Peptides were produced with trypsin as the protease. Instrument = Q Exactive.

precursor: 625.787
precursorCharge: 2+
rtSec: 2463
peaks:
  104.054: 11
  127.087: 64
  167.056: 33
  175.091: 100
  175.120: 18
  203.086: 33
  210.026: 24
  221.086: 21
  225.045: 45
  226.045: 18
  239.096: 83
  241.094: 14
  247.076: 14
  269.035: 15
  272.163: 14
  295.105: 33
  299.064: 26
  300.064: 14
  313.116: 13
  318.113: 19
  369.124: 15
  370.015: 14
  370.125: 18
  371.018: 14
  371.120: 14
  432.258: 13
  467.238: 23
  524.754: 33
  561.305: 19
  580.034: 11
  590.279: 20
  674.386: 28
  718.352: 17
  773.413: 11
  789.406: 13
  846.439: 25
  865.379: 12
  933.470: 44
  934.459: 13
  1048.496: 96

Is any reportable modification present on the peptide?
No, none.

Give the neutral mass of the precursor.
Neutral mass = 2 × (m/z − 1.00728) = 1249.559 Da.

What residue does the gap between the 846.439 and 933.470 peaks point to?
Difference 87.031, in line with serine (S) (residue mass 87.032).

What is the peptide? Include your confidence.
- AMDSGDIEKER: confident

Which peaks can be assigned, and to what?
* 104.054 = M immonium
* 175.091 = a2
* 175.120 = y1
* 203.086 = b2
* 247.076 = MD internal
* 318.113 = b3
* 432.258 = y3
* 467.238 = y8^2
* 524.754 = y9^2
* 561.305 = y4
* 590.279 = y10^2
* 674.386 = y5
* 789.406 = y6
* 846.439 = y7
* 933.470 = y8
* 1048.496 = y9

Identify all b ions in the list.
b2 and b3.

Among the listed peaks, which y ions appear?
y1, y3, y4, y5, y6, y7, y8, y9 and y10.